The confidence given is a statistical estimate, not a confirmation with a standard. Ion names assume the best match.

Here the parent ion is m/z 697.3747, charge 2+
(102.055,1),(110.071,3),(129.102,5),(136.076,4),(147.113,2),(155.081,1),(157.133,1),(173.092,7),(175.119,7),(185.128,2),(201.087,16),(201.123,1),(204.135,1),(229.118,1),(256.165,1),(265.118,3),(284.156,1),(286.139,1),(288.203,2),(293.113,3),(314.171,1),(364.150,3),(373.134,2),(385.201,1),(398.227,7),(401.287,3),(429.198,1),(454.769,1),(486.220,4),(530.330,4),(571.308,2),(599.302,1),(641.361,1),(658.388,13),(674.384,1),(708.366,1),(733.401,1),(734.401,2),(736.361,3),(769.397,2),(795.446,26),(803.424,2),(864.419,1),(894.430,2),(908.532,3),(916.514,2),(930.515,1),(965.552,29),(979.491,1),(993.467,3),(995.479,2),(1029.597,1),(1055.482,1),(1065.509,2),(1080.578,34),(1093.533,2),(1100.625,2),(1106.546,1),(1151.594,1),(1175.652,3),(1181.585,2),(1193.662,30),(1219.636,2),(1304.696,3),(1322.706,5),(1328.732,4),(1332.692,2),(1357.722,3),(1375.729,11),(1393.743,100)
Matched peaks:
- 102.055: immonium E
- 110.071: immonium H
- 173.092: a2
- 175.119: y1
- 201.087: b2
- 201.123: internal ID-28
- 229.118: internal ID
- 286.139: internal IDG
- 288.203: y2
- 314.171: b3
- 398.227: y6^2
- 401.287: y3
- 429.198: b4
- 454.769: y7^2
- 486.220: b5
- 530.330: y4
- 571.308: a6
- 599.302: b6
- 641.361: y5-17
- 658.388: y5
- 708.366: a7
- 736.361: b7
- 795.446: y6
- 864.419: b8
- 908.532: y7
- 965.552: y8
- 993.467: b9
- 1080.578: y9
- 1106.546: b10
- 1175.652: y10-18
- 1193.662: y10
- 1219.636: b11
- 1304.696: y11-18
- 1322.706: y11
- 1393.743: precursor
Proposed sequence: AEIDGLHQELLR
Confidence in the match: high, 99%
Modifications: none; Matched intensity: 80%; Bond coverage: 11 of 11; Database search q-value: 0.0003; Measured neutral mass: 1392.735 Da; Stretches of unproven order: none

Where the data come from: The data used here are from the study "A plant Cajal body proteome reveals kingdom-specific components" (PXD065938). Sample source (organism): Nicotiana benthamiana. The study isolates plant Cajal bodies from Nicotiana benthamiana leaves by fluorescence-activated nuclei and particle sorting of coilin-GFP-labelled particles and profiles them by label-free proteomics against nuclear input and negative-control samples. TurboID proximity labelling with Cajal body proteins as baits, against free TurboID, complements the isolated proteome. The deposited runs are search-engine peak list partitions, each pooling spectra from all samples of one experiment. Sample details: material: leaf nuclear fractions and isolated Cajal bodies; extract: fluorescence-activated sorted nuclei and particles, crosslink reversed; method: label-free, Orbitrap Exploris 480, top20 HCD; pooled peak list. The proteins were cleaved with trypsin. Fragment peaks have been charge-reduced to 1+ wherever their charge could be determined.